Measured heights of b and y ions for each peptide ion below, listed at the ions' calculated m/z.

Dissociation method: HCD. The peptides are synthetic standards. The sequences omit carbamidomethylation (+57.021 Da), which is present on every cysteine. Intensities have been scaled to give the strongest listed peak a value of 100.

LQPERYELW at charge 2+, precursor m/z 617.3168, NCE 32
205.097 | 33 y1+; 242.150 | 17 b2+; 318.181 | 7 y2+; 458.730 | 1 b7++; 496.745 | 11 y7++
766.388 | 3 y5+; 895.431 | 2 y6+; 992.484 | 100 y7+; 1029.536 | 3 b8+

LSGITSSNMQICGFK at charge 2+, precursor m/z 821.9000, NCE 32
147.113 | 11 y1+; 201.123 | 17 b2+; 258.145 | 40 b3+; 294.181 | 6 y2+; 351.203 | 18 y3+
371.229 | 7 b4+; 472.277 | 5 b5+; 511.233 | 68 y4+; 624.317 | 33 y5+; 636.789 | 2 y11++
752.376 | 21 y6+; 883.416 | 20 y7+; 997.459 | 23 y8+; 1019.483 | 2 b10+; 1084.491 | 37 y9+
1171.523 | 59 y10+; 1272.571 | 100 y11+; 1349.619 | 1 b13+; 1385.655 | 2 y12+; 1442.677 | 9 y13+
1529.709 | 3 y14+

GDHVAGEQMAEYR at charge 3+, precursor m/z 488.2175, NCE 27
175.119 | 5 y1+; 269.635 | 7 y4++; 310.115 | 8 b3+; 333.646 | 11 b7++; 335.155 | 6 y5++
338.182 | 33 y2+; 397.675 | 15 b8++; 399.184 | 2 y6++; 409.183 | 13 b4+; 463.195 | 3 b9++
463.705 | 2 y7++; 467.225 | 40 y3+; 480.220 | 13 b5+; 537.242 | 11 b6+; 538.262 | 100 y4+
666.284 | 28 b7+; 669.302 | 51 y5+; 794.343 | 36 b8+; 797.361 | 4 y6+; 925.383 | 3 b9+
926.404 | 2 y7+

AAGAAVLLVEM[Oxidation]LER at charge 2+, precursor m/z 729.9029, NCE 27
175.119 | 10 y1+; 200.103 | 23 b3+; 271.140 | 23 b4+; 304.162 | 12 y2+; 342.177 | 38 b5+
417.246 | 11 y3+; 441.246 | 31 b6+; 554.330 | 15 b7+; 667.414 | 15 b8+; 693.324 | 45 y5+
792.392 | 70 y6+; 895.525 | 13 b10+; 905.476 | 81 y7+; 1018.560 | 100 y8+; 1117.629 | 44 y9+
1188.666 | 28 y10+

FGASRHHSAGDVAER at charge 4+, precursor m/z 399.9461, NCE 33
175.119 | 25 y1+; 188.103 | 5 y3++; 205.097 | 6 b2+; 265.133 | 2 b7+++; 304.162 | 41 y2+
323.661 | 4 y6++; 375.199 | 83 y3+; 397.196 | 9 b7++; 402.696 | 2 y8++; 440.712 | 18 b8++
441.217 | 9 y12+++; 474.267 | 13 y4+; 476.231 | 5 b9++; 483.903 | 6 y14+++; 504.742 | 11 b10++
519.267 | 5 b5+; 562.255 | 100 b11++; 589.294 | 5 y5+; 611.789 | 4 b12++; 646.315 | 10 y6+
656.326 | 12 b6+; 717.353 | 2 y7+; 793.385 | 4 b7+; 804.385 | 4 y8+

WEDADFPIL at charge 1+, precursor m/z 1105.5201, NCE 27
316.129 | 11 b2+; 342.239 | 88 y3+; 431.156 | 22 b3+; 489.307 | 58 y4+; 502.193 | 10 b4+
617.220 | 44 b5+; 764.289 | 100 b6+; 861.341 | 16 b7+; 974.425 | 24 b8+

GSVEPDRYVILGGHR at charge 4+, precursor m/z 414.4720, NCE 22
145.061 | 18 b2+; 175.119 | 7 y1+; 185.103 | 1 y3++; 213.614 | 7 y4++; 244.129 | 2 b3+
270.156 | 24 y5++; 312.178 | 3 y2+; 326.698 | 7 y6++; 369.199 | 11 y3+; 373.172 | 3 b4+
376.232 | 1 y7++; 426.221 | 85 y4+; 428.239 | 100 y11+++; 471.253 | 17 y12+++; 502.246 | 2 b9++
504.276 | 17 y13+++; 539.305 | 51 y5+; 558.788 | 2 b10++; 593.328 | 4 y10++; 641.854 | 98 y11++
652.389 | 14 y6+; 706.376 | 5 y12++; 1003.484 | 3 b9+

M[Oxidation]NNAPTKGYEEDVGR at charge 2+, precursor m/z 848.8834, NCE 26
232.140 | 12 y2+; 262.086 | 13 b2+; 331.209 | 50 y3+; 376.129 | 22 b3+; 446.236 | 18 y4+
447.166 | 54 b4+; 575.278 | 16 y5+; 718.344 | 12 y13++; 924.406 | 47 y8+; 1250.601 | 100 y11+
1321.638 | 12 y12+; 1366.558 | 38 b12+

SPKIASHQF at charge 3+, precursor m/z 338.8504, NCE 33
157.097 | 96 b3++; 166.086 | 100 y1+; 185.092 | 43 b2+; 294.145 | 36 y2+; 313.187 | 61 b3+
426.271 | 42 b4+; 431.204 | 36 y3+; 702.357 | 33 y6+

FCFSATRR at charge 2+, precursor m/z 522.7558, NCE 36
175.119 | 100 y1+; 252.156 | 3 y4++; 295.672 | 7 y5++; 308.106 | 86 b2+; 331.220 | 4 y2+
369.206 | 29 y6++; 432.268 | 4 y3+; 449.222 | 82 y7++; 455.175 | 5 b3+; 503.305 | 9 y4+
542.207 | 1 b4+; 590.337 | 26 y5+; 737.405 | 35 y6+; 870.393 | 12 b7+; 897.436 | 8 y7+

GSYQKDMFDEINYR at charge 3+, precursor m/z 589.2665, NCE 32
145.061 | 13 b2+; 175.119 | 20 y1+; 226.616 | 1 y3++; 283.158 | 3 y4++; 308.124 | 3 b3+
338.182 | 20 y2+; 340.156 | 1 b6++; 405.676 | 1 b7++; 436.183 | 7 b4+; 452.225 | 100 y3+
536.724 | 1 b9++; 564.278 | 4 b5+; 565.309 | 84 y4+; 665.808 | 13 y10++; 679.305 | 23 b6+
694.352 | 69 y5+; 729.838 | 1 y11++; 809.379 | 87 y6+; 811.369 | 19 y12++; 956.447 | 21 y7+
1072.440 | 6 b9+; 1087.488 | 7 y8+; 1201.483 | 4 b10+; 1202.515 | 13 y9+; 1330.610 | 4 y10+

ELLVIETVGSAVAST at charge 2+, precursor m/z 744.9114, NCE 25
120.066 | 24 y1+; 207.098 | 89 y2+; 243.134 | 47 b2+; 278.135 | 27 y3+; 356.218 | 92 b3+
377.203 | 9 y4+; 448.240 | 8 y5+; 455.286 | 100 b4+; 568.370 | 35 b5+; 592.294 | 27 y7+
691.362 | 15 y8+; 697.413 | 23 b6+; 792.410 | 26 y9+; 798.461 | 26 b7+; 897.529 | 25 b8+
921.452 | 19 y10+; 954.551 | 18 b9+; 1034.536 | 24 y11+; 1041.583 | 11 b10+; 1112.620 | 19 b11+
1211.688 | 23 b12+; 1282.725 | 16 b13+

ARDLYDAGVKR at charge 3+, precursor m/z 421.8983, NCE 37
152.111 | 1 y2++; 172.090 | 2 b3++; 175.119 | 60 y1+; 201.645 | 7 y3++; 228.146 | 8 b2+
230.156 | 32 y4++; 265.674 | 31 y5++; 303.214 | 47 y2+; 310.164 | 1 b5++; 323.188 | 3 y6++
343.172 | 100 b3+; 367.677 | 1 b6++; 402.282 | 22 y3+; 404.719 | 1 y7++; 456.257 | 94 b4+
459.304 | 94 y4+; 530.341 | 55 y5+; 619.320 | 26 b5+; 645.368 | 33 y6+; 734.347 | 65 b6+
805.384 | 1 b7+; 808.431 | 3 y7+; 862.405 | 5 b8+

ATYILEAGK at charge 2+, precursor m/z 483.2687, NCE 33
147.113 | 7 y1+; 173.092 | 25 b2+; 204.134 | 20 y2+; 259.153 | 1 y5++; 275.171 | 53 y3+
315.695 | 1 y6++; 336.155 | 4 b3+; 397.226 | 2 y7++; 404.214 | 36 y4+; 449.239 | 3 b4+
517.298 | 100 y5+; 562.324 | 1 b5+; 630.382 | 63 y6+; 691.366 | 1 b6+; 793.445 | 48 y7+
894.493 | 4 y8+